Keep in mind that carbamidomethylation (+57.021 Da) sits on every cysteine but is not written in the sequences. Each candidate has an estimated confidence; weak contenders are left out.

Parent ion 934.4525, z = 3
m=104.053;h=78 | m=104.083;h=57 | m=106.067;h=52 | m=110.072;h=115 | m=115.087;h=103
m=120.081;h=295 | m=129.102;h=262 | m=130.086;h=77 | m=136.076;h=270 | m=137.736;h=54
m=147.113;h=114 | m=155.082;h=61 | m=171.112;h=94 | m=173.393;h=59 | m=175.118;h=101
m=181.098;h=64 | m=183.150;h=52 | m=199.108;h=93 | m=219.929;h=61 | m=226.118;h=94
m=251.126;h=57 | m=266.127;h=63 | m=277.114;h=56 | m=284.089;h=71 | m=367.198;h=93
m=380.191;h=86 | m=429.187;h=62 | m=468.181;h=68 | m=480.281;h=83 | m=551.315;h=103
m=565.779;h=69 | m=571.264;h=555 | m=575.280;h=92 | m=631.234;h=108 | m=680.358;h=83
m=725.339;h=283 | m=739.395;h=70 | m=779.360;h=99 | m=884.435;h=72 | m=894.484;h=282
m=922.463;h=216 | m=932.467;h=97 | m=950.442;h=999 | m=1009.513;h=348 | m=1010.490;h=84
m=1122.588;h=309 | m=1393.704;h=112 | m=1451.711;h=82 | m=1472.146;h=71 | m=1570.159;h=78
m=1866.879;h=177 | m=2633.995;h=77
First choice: MRGPEPGPQPTMEGDVLDTLEALGYK
P(correct): 0.90
Calculated monoisotopic mass: 2800.3412 Da
Error: -2.0 ppm
Share of listed intensity explained: 65%
Bonds covered: 12 of 25
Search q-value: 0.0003
Organism: Homo sapiens
Measured neutral mass: 2800.336 Da
Explained peaks: b9 = 950.442, b5 = 571.264, y9 = 1009.513, y10 = 1122.588, b7 = 725.339, y8 = 894.484, imm Y = 136.076, y1-H2O = 129.102, y1 = 147.113, y13 = 1393.704, int. PTMEGD = 631.234, y5 = 551.315, int. LG = 171.112, int. PQ = 226.118, int. PT = 199.108, y3 = 367.198, int. PGPQ = 380.191, y4 = 480.281, y6 = 680.358, imm M = 104.053, y1-NH3 = 130.086, b11-H2O++ = 565.779, int. PT-H2O = 181.098, int. GP = 155.082

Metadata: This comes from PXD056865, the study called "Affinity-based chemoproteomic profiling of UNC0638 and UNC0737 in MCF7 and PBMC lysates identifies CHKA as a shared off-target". The sample comes from Homo sapiens. Affinity-based chemoproteomics was used to find protein targets of the G9a/GLP inhibitor UNC0638 and its inactive control UNC0737. A biotinylated UNC0638 analogue on streptavidin beads enriched binders from MCF7 or PBMC lysates pre-incubated with DMSO, UNC0638 or UNC0737 as competitors. Sample conditions: strain: MCF7; material: whole cell lysate; extract: affinity pull-down on immobilised UNC0965 (biotinylated UNC0638). Proteolysis: trypsin. The instrument was Q Exactive. Where isotope peaks gave a fragment's charge, it was converted to its singly charged m/z.